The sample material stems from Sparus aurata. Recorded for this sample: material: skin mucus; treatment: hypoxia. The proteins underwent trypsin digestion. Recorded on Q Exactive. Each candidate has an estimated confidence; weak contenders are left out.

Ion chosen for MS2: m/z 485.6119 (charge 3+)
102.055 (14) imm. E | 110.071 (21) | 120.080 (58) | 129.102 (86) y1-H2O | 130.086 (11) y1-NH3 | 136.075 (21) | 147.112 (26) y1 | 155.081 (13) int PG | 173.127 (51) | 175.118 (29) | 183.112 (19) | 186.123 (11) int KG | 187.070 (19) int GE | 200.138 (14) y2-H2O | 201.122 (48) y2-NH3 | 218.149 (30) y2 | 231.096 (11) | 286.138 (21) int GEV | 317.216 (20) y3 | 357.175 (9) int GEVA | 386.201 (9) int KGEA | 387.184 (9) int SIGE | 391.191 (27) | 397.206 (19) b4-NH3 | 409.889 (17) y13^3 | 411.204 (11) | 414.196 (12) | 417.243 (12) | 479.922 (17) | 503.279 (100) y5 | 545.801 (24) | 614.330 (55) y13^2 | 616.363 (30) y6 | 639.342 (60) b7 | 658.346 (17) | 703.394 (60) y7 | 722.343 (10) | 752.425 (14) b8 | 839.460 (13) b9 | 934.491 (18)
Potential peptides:
1) VKGEAPGLSIGEVAK: 99%
Precursor error: -0.1 ppm; Share of listed intensity explained: 66%; Cleavages seen: 8 of 14; Protein's organism: Sparus aurata; Precursor neutral mass: 1453.814 Da